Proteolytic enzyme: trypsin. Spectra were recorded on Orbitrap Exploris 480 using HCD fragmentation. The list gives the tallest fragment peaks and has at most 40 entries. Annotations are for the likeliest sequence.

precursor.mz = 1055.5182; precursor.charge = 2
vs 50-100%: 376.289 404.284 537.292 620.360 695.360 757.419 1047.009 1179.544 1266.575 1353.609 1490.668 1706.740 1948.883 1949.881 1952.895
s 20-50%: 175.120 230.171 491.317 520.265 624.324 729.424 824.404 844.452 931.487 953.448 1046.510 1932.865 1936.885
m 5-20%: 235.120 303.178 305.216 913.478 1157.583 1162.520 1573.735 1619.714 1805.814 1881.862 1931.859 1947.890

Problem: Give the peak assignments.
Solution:
175.120 → y(1) +R
303.178 → y(2) +Q
537.292 → y(4) +PH
624.324 → y(5) +S
695.360 → y(6) +A
824.404 → y(7) +E
953.448 → y(8) +E
1179.544 → y(10) +PE
1266.575 → y(11) +S
1353.609 → y(12) +S
1490.668 → y(13) +H
1619.714 → y(14) +E
1706.740 → y(15) +S
404.284 → b(1) +(+304.21)-V
491.317 → b(2) +S
620.360 → b(3) +E
757.419 → b(4) +H
844.452 → b(5) +S
931.487 → b(6) +S
1157.583 → b(8) +PE
1573.735 → b(12)
520.265 → y(4)-NH3
1162.520 → y(10)-NH3
913.478 → b(6)-H2O
376.289 → a(1)
729.424 → a(4)
1046.510 → p-H2O 2+
1047.009 → p-NH3 2+
235.120 → PH internal
305.216 → whole tag

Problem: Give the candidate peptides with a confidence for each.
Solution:
- (+304.21)-VSEHSSPEEEASPHQR - high

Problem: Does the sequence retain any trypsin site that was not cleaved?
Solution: The peptide contains none.

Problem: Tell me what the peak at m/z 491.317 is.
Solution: You are looking at b(2) at m/z 491.317, which corresponds to the first 2 residues (VS), charge 1+.

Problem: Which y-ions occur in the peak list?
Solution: y1, y2, y4, y5, y6, y7, y8, y10, y11, y12, y13, y14 and y15.

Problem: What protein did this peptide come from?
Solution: Protein phosphatase 1 regulatory subunit 1B (Ppp1r1b, Q60829), residues 41 to 56.